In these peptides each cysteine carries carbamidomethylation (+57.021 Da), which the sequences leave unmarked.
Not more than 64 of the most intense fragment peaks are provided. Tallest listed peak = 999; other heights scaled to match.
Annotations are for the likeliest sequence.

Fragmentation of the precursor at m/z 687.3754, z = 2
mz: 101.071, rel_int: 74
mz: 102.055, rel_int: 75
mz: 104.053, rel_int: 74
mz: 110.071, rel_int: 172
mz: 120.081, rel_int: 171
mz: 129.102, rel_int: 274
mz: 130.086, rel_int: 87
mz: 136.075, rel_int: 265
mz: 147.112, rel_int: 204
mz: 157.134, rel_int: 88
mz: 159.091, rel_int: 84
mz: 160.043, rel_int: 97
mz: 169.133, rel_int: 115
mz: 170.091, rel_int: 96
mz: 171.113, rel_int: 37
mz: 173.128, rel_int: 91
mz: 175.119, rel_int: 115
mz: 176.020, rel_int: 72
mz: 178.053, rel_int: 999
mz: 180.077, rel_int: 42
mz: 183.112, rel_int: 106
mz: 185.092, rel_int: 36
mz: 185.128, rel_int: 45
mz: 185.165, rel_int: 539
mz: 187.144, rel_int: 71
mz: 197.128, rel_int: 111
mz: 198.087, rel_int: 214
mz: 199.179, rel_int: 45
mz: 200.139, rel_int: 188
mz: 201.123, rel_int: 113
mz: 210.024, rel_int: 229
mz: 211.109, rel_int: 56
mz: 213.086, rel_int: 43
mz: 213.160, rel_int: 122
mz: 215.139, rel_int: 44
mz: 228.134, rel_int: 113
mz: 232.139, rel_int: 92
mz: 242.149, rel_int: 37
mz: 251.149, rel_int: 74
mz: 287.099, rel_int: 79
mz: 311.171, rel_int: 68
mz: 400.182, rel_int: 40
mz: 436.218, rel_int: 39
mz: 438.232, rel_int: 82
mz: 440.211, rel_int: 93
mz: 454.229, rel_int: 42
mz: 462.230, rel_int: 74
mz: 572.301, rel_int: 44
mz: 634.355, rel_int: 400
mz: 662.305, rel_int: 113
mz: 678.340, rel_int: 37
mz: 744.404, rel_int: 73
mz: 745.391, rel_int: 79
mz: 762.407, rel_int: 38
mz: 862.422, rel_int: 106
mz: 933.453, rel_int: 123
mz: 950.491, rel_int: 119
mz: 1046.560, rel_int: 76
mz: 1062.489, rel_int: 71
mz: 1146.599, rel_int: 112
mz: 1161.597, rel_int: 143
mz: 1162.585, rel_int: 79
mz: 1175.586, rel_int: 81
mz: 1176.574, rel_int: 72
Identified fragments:
mz,ion
101.071,imm Q
129.102,y1-H2O
130.086,y1-NH3
136.075,imm Y
147.112,y1
185.165,a2
213.160,b2
228.134,VAG internal
287.099,DGN internal
400.182,DGNL internal
438.232,y4
634.355,y6
745.391,y7-NH3
762.407,y7
1046.560,y10
1161.597,y11
Assignment: LVDGNLQPVAGYK
Estimated confidence: 99%
Calculated mass: 1372.7351 Da
Precursor mass error: +0.9 ppm
Share of listed intensity explained: 34%
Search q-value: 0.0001

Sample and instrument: Recorded for this sample: organism: human gut metagenome; material: feces; clinical group: healthy; extract: protein fraction from sequential DNA/RNA/protein extraction, in-gel tryptic digest. Digestion enzyme: trypsin. The instrument was Q Exactive HF.